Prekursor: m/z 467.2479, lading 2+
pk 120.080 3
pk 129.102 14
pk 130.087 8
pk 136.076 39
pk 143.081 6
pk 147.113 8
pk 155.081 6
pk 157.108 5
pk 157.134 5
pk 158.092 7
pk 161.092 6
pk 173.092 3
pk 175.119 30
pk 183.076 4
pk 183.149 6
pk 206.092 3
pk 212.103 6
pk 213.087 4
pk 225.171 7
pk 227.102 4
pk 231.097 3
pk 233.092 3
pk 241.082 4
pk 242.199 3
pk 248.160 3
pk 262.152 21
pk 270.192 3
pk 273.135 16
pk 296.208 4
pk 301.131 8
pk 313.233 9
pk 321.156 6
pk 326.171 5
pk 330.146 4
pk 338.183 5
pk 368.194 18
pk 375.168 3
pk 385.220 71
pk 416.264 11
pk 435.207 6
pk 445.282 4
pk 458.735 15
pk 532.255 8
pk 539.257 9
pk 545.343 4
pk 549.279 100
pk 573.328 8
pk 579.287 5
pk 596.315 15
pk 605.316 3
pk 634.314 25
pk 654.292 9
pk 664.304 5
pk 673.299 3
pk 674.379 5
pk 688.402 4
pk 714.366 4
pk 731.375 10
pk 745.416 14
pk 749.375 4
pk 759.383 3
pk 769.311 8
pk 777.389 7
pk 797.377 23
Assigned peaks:
* 175.119 = y1
* 338.183 = y2
* 549.279 = y4
* 664.304 = y5
* 777.389 = y6
* 270.192 = b2
* 385.220 = b3
* 596.315 = b5
* 759.383 = b6
* 157.108 = y1-H2O
* 158.092 = y1-NH3
* 321.156 = y2-NH3
* 532.255 = y4-NH3
* 368.194 = b3-NH3
* 579.287 = b5-NH3
* 242.199 = a2
* 458.735 = prec-NH3²⁺
* 212.103 = internal PN
* 213.087 = internal DP
* 326.171 = internal IDP
* 375.168 = internal PNY
* 136.076 = Imm-Y
Best hit: RIDPNYR (near certain, 99%)
Mods: none; Elemental formula: C40H64N14O12; Calculated monoisotopic mass: 932.4828 Da; Precursor error: -1.7 ppm; Backbone bonds with an ion: 5 of 6; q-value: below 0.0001; Neutral mass: 932.481 Da

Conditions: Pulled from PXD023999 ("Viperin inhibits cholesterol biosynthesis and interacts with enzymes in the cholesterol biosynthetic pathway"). Source species: Homo sapiens. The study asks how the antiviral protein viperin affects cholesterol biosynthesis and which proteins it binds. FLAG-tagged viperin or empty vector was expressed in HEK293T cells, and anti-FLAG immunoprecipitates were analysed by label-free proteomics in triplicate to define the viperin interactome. Conditions of this sample: strain: HEK293T; material: cells; genotype: 3x-FLAG-viperin overexpression; treatment: anti-FLAG pull-down; extract: anti-FLAG immunoprecipitation. Proteolytic enzyme: trypsin. The mass spectrometer used was Orbitrap Fusion, with HCD as the fragmentation method.